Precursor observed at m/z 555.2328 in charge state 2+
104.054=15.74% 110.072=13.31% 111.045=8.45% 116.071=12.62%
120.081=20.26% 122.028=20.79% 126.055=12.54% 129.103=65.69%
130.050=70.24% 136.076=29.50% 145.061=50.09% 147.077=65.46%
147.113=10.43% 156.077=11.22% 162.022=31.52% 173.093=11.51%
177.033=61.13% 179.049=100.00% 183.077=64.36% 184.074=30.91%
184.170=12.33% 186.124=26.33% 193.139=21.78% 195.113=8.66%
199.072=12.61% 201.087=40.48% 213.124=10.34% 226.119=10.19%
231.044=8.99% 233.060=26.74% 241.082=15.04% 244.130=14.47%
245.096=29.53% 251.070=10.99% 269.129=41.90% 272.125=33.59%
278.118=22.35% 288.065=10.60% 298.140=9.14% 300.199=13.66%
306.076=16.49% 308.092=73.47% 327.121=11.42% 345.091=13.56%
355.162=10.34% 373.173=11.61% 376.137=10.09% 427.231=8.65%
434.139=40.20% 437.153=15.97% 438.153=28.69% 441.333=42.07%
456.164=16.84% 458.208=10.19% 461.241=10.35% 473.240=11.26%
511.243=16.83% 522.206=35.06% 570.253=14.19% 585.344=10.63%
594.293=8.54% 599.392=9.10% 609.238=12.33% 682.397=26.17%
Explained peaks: 104.05 (Imm-M), 130.05 (b1), 147.08 (y1), 173.09 (a2), 183.08 (b2-H2O), 201.09 (b2), 244.13 (a3), 272.13 (b3), 278.12 (y2), 355.16 (b4-H2O), 373.17 (b4), 376.14 (internal PM(ox)M), 458.21 (y4-CH4SO), 522.21 (y4), 570.25 (b6-H2O), 609.24 (y5)
Peptide: (ac)-SAATQSPM(ox)MQ
Estimated probability: 0.95
Runners-up: (ac)-SAATQSPMM(ox)Q [0.05]
PTMs: acetylation on the N-terminus and oxidation on M8
Backbone bonds with an ion: 8 of 9
Species: Mus musculus
Order not fixed by the main ion series: P7-M8

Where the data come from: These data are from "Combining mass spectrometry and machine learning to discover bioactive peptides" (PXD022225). organism=Mus musculus. Conditions of this sample: material: liver; strain: C57BL/KS; genotype: Lepr db/+; health: lean control; time: age 15 weeks. The spectra come from peptides that were not subjected to protease digestion. The experiment used HCD for fragmentation.